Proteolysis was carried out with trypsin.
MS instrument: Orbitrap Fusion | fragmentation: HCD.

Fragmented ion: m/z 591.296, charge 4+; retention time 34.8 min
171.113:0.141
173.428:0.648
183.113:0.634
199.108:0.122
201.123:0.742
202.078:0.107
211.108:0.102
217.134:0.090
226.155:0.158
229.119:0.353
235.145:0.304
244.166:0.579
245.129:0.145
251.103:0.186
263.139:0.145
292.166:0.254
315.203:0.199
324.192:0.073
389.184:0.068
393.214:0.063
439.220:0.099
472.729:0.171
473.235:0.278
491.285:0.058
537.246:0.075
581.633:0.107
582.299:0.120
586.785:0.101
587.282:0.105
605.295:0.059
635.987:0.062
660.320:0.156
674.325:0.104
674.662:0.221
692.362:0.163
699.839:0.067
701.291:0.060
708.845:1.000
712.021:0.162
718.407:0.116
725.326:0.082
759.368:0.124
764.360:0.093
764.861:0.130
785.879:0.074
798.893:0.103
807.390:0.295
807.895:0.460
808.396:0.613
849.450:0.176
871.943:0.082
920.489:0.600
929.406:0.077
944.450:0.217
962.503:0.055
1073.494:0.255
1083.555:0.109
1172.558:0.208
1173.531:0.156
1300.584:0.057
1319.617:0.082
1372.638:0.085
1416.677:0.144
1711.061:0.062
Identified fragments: 244.166 -> y2 +PK; 315.203 -> y3 +A; 692.362 -> y6 +FTE; 807.390 -> y7 +D; 944.450 -> y8 +H; 472.729 -> y8^2; 1073.494 -> y9 +E; 537.246 -> y9^2; 1172.558 -> y10 +V; 586.785 -> y10^2; 1319.617 -> y11 +F; 660.320 -> y11^2; 1416.677 -> y12 +P; 708.845 -> y12^2; 759.368 -> y13^2 +T; 807.895 -> y14^2 +P; 871.943 -> y15^2 +K; 581.633 -> y15^3; 635.987 -> y16^3 +Y; 674.325 -> y17^3 +D; 712.021 -> y18^3 +I; 229.119 -> b2 +EV; 226.155 -> y2-H2O; 699.839 -> y12-H2O^2; 798.893 -> y14-H2O^2; 211.108 -> b2-H2O; 324.192 -> b3-H2O; 439.220 -> b4-H2O; 201.123 -> a2; 171.113 -> PT-CO internal; 199.108 -> PT internal; 217.134 -> PF-CO internal; 245.129 -> PF internal; 292.166 -> YK internal; 725.326 -> PFVEHD internal; 587.282 -> y10^2+i; 674.662 -> y17^3+i; 808.396 -> y14^2+i
Peptide candidates:
1. EVIDYKPTPFVEHDFTEAPK, probability 99%
Mods: none; Molecular formula: C110H160N24O34; Calculated monoisotopic mass: 2361.1529 Da; Bond coverage: 15 of 19; Protein: Myosin binding protein H-like isoform X1 (LOC100194559, A0ABM3DQ81); Residues: 405-424; Neutral mass: 2361.155 Da; Order not fixed by the main ion series: E1-V2, F15-E17, P19-K20
Another precursor seems to contribute: VYAMNISGLSK (2+, m/z 591.81): 263.139 -> b2; 491.285 -> y5; 718.407 -> y7; 849.450 -> y8; 920.489 -> y9; 1083.555 -> y10